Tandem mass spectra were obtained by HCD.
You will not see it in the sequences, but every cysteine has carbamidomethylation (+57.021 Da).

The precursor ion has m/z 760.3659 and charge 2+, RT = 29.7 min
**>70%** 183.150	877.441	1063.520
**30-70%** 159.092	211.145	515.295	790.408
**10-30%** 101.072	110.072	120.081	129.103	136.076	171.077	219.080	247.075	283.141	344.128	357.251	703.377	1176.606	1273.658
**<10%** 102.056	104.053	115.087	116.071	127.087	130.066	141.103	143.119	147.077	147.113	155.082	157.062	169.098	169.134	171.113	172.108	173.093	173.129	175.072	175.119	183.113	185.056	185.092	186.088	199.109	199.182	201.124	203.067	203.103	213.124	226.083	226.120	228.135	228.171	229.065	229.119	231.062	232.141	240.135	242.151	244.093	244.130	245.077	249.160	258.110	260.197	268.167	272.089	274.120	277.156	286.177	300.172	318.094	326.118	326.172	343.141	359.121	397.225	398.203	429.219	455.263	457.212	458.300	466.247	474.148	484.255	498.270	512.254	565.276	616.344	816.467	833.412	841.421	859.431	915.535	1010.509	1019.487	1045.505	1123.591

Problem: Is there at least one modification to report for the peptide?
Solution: Negative.

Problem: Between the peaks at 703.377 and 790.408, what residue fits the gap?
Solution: Here the gap is 87.031, a match for serine (S) with its residue mass of 87.032.

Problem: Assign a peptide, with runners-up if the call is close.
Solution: DMPLWSSSTPSVGR
Posterior probability: 99%
Also possible: n/a

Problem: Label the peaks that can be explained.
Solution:
mz,ion
175.119,y1 +R
232.141,y2 +G
515.295,y5 +PSV
616.344,y6 +T
703.377,y7 +S
790.408,y8 +S
877.441,y9 +S
1063.520,y10 +W
1176.606,y11 +L
1273.658,y12 +P
247.075,b2 +DM
344.128,b3 +P
457.212,b4 +L
498.270,y5-NH3
859.431,y9-H2O
1045.505,y10-H2O
229.065,b2-H2O
326.118,b3-H2O
219.080,a2
429.219,a4
147.077,int(SS-CO)
157.062,int(SS-H2O)
171.113,int(TP-CO)
175.072,int(SS)
183.150,int(PL-CO)
185.092,int(PS)
199.109,int(TP)
211.145,int(PL)
226.120,int(SVG-H2O)
244.130,int(SVG)
274.120,int(WS)
300.172,int(LW)
397.225,int(PLW)
484.255,int(PLWS)
104.053,imm M
159.092,imm W

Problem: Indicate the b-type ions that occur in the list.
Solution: b2, b3 and b4.

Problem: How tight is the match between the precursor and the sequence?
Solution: Theoretical m/z = 760.3641, thus error = +2.3 ppm.

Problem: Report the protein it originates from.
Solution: Fc receptor-like protein 5 (FCRL5, Q96RD9), residues 511 to 524.